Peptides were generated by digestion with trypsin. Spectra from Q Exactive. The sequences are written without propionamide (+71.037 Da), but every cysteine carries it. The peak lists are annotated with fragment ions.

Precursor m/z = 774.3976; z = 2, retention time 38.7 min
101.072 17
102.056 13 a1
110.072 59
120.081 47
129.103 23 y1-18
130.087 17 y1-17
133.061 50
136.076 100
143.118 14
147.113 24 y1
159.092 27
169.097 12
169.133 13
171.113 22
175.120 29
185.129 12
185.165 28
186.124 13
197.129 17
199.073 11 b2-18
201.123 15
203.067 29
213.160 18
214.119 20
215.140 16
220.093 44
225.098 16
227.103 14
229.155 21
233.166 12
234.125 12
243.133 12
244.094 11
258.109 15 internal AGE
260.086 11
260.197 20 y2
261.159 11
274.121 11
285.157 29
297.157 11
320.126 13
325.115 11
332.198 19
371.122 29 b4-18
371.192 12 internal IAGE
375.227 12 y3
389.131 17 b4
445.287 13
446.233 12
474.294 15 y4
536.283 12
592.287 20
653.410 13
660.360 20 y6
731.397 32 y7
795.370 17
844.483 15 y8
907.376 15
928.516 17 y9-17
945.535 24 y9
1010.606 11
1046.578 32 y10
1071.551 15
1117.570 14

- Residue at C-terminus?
  The residue is lysine (K).

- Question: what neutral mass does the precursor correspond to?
  Multiplying (m/z − 1.00728) by 2 gives a neutral mass of 1546.781 Da.

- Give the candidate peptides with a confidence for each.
  ESGDITTIAGEVDLK
Certainty: 0.99

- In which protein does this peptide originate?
  Legume lectin domain-containing protein (PIB30_057950, A0ABU6XJP0, Stylosanthes scabra), residues 207 to 221.

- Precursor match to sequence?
  The mass error is +5.2 ppm, as the calculated m/z is 774.3936.

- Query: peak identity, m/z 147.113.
  At m/z 147.113 the ion is y1, which denotes the last residue (K), charge 1+.